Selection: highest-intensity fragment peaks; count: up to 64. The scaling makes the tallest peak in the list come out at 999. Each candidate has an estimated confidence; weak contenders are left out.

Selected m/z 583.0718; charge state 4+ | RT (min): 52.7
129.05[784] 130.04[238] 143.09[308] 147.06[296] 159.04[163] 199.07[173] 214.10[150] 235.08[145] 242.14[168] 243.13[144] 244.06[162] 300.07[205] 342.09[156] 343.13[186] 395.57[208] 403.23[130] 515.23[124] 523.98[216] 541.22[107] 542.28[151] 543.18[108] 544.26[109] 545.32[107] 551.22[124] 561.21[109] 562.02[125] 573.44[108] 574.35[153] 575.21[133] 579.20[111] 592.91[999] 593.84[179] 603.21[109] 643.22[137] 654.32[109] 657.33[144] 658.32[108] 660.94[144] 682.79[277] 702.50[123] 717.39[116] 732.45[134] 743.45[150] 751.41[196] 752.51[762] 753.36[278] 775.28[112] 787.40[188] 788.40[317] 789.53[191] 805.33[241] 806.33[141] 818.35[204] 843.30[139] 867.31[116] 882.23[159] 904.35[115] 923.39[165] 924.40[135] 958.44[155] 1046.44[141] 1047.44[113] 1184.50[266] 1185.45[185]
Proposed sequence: LKPHLLTQDVPEDWDAKPVK
Conf.: almost certain, 99%
Modifications: none | Monoisotopic mass: 2328.2478 Da | Precursor mass error: +4.4 ppm | Bond coverage: 11 of 19 | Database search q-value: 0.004 | Neutral mass: 2328.258 Da | Order not shown by the fragments: L1-K2, P3-L6, T7-D9, A16-K17, P18-V19
Fragment matches:
129.05[784] [y1-H2O] 130.04[238] [none] 143.09[308] [none] 147.06[296] [y1] 159.04[163] [imm. W] 199.07[173] [none] 214.10[150] [a2] 235.08[145] [none] 242.14[168] [b2] 243.13[144] [none] 244.06[162] [none] 300.07[205] [none] 342.09[156] [none] 343.13[186] [y3] 395.57[208] [none] 403.23[130] [none] 515.23[124] [none] 523.98[216] [b9++] 541.22[107] [none] 542.28[151] [y5] 543.18[108] [none] 544.26[109] [y9++] 545.32[107] [none] 551.22[124] [none] 561.21[109] [none] 562.02[125] [none] 573.44[108] [b10++] 574.35[153] [none] 575.21[133] [none] 579.20[111] [none] 592.91[999] [y10++] 593.84[179] [none] 603.21[109] [none] 643.22[137] [none] 654.32[109] [none] 657.33[144] [y6] 658.32[108] [none] 660.94[144] [none] 682.79[277] [none] 702.50[123] [b6] 717.39[116] [none] 732.45[134] [none] 743.45[150] [none] 751.41[196] [none] 752.51[762] [none] 753.36[278] [none] 775.28[112] [none] 787.40[188] [none] 788.40[317] [none] 789.53[191] [none] 805.33[241] [none] 806.33[141] [none] 818.35[204] [none] 843.30[139] [y7] 867.31[116] [none] 882.23[159] [none] 904.35[115] [none] 923.39[165] [none] 924.40[135] [none] 958.44[155] [y8] 1046.44[141] [b9] 1047.44[113] [b9 isotope] 1184.50[266] [y10] 1185.45[185] [y10 isotope]

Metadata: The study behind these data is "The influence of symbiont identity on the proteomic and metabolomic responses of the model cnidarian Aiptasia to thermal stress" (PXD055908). The sample derives from Exaiptasia diaphana. The sample: material: host tissue fraction (symbionts removed). Enzyme used for proteolysis: trypsin. The measurements used Orbitrap Fusion Lumos as the mass spectrometer and HCD for fragmentation. Fragment m/z values are accurate only to about 0.5.